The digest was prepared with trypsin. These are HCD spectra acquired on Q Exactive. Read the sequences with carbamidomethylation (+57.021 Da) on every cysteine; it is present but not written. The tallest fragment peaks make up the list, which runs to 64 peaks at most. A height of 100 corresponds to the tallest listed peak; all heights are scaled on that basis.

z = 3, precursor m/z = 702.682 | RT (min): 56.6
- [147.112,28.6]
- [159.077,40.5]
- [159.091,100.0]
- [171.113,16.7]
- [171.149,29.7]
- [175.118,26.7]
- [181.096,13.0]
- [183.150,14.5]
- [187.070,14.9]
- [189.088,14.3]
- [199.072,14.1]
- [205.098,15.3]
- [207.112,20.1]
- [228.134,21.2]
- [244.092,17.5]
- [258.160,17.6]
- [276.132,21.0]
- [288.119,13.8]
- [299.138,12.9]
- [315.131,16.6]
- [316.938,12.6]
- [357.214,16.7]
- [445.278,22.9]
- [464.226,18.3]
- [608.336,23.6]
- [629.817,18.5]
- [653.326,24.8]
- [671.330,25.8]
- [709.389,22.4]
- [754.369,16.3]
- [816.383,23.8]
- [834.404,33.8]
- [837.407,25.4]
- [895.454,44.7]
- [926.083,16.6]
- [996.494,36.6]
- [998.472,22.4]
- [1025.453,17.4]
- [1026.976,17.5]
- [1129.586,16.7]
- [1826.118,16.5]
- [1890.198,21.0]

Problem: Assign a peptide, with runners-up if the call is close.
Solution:
  EGQDKIYYLTGETYAQVK (99%)

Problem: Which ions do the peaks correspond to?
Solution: 147.112 y1, 445.278 y4, 608.336 y5, 709.389 y6, 895.454 y8, 996.494 y9, 187.070 b2, 315.131 b3, 671.330 b6, 834.404 b7, 357.214 y3-NH3, 653.326 b6-H2O, 816.383 b7-H2O, 159.077 a2, 288.119 TGE internal

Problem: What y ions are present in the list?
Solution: y1, y4, y5, y6, y8 and y9.

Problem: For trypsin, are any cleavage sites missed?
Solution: Missed cleavage count: 1; located after K5.

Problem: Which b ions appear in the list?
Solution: b2, b3, b6 and b7.

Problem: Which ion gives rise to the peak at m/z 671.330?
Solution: The ion at m/z 671.330 is b6, corresponding to the first 6 residues (EGQDKI), charge 1+.